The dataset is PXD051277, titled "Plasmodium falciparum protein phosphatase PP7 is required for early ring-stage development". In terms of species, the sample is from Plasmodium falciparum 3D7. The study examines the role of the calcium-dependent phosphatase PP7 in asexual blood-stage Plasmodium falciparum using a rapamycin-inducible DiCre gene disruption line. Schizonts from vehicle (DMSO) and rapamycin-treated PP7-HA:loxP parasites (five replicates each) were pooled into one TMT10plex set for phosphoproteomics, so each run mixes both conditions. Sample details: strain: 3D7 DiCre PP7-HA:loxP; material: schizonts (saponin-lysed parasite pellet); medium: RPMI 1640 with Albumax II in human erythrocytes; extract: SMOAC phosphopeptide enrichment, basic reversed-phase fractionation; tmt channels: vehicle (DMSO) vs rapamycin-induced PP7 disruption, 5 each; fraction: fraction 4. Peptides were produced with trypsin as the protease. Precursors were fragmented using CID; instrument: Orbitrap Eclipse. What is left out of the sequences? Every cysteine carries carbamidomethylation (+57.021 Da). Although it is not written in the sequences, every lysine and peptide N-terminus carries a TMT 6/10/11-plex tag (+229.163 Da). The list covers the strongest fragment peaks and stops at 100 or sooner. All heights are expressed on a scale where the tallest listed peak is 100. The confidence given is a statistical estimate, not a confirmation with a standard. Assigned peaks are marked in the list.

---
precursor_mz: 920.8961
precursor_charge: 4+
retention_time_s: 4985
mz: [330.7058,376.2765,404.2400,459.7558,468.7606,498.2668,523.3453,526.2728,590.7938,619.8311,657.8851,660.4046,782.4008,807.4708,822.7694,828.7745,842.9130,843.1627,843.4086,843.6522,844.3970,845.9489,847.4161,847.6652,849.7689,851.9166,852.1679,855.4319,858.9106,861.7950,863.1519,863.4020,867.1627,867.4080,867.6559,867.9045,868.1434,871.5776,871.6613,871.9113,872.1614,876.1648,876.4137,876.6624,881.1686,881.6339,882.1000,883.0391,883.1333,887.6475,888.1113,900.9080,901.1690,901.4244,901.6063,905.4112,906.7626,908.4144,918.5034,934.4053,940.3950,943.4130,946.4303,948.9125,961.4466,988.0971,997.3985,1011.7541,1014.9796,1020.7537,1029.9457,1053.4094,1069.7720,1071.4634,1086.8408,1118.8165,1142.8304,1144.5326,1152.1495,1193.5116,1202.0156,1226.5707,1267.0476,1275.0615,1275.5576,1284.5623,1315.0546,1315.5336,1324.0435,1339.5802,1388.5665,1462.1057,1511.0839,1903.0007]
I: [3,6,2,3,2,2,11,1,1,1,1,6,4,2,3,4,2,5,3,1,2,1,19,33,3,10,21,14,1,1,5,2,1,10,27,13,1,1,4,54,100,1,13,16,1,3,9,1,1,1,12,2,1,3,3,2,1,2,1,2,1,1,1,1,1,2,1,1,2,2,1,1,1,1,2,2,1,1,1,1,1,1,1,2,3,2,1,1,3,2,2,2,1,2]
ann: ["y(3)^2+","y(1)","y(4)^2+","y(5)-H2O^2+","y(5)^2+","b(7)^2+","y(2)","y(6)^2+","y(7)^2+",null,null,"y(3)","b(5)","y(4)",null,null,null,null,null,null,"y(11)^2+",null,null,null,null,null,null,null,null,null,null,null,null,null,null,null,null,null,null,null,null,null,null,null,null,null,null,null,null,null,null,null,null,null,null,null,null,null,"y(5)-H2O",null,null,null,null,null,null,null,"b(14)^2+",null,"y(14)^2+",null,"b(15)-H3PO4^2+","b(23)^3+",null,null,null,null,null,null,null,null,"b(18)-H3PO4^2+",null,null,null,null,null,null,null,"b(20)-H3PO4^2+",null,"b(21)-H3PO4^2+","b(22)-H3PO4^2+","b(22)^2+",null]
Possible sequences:
#1 HTNAEGRS[Phospho]RS[Phospho]S[Phospho]NNIYTNEEDEFHFK (confidence 0.60)